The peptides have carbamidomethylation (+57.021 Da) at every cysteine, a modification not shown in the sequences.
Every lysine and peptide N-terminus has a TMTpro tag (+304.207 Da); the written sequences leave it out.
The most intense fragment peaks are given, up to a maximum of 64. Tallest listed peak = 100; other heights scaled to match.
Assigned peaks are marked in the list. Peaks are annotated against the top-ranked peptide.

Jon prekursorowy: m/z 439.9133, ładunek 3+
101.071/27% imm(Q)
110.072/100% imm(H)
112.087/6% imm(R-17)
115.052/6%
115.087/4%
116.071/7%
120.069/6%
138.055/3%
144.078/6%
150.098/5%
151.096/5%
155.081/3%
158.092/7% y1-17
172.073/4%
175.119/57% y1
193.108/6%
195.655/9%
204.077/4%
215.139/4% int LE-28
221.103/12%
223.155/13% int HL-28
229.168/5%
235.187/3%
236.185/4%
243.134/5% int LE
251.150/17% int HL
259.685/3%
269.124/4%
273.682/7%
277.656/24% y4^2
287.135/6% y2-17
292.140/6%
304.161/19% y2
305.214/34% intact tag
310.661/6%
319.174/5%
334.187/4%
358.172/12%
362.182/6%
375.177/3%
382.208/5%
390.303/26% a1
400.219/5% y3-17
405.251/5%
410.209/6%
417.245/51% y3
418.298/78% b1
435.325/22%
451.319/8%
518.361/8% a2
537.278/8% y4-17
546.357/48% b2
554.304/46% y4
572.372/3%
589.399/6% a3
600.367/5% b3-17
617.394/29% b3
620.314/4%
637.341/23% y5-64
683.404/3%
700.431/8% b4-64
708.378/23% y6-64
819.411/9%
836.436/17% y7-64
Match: LQAM(+15.99)HLER, 0.99
Formula: C50[13C]7H97N15[15N]2O16S | Mass error: -1.1 ppm | Explained intensity: 77% | Bonds covered: 7 of 7 | Observed mass: 1316.718 Da

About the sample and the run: Organism: Homo sapiens. Experimental condition: strain: HEK293; material: cells; fraction: 8. The proteins underwent trypsin digestion. Tandem mass spectra were obtained on Q Exactive by means of HCD fragmentation.